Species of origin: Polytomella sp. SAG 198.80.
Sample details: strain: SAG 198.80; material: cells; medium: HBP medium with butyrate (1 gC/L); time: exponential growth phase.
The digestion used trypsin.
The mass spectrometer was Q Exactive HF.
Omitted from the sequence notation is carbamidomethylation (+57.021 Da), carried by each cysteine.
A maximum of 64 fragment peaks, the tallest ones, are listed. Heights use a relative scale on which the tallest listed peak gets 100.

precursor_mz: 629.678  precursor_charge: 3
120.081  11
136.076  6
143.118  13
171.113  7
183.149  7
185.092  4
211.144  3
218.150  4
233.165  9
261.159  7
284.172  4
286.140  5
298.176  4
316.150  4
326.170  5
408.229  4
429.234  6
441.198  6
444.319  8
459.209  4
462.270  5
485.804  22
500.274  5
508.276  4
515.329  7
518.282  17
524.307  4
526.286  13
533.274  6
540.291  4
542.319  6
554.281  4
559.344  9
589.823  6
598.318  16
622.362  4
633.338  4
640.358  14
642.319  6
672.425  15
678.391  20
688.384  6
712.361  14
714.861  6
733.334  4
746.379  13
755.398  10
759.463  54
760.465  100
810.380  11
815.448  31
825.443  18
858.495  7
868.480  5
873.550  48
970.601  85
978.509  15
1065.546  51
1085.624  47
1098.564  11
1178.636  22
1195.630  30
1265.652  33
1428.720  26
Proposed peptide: FLVVYSLSYHYLGGLR (prob. 99%)
Modifications: none
Matched intensity: 29%
Bond coverage: 9 of 15
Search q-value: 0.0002
Precursor neutral mass: 1886.012 Da
Stretches of unproven order: F1-L2, L12-R16
Ion assignments:
m/z 515.329: y5
m/z 678.391: y6
m/z 815.448: y7
m/z 408.229: y7^2
m/z 978.509: y8
m/z 1065.546: y9
m/z 533.274: y9^2
m/z 1178.636: y10
m/z 589.823: y10^2
m/z 1265.652: y11
m/z 633.338: y11^2
m/z 1428.720: y12
m/z 714.861: y12^2
m/z 261.159: b2
m/z 622.362: b5
m/z 755.398: y13-H2O^2
m/z 233.165: a2
m/z 120.081: Imm-F
m/z 136.076: Imm-Y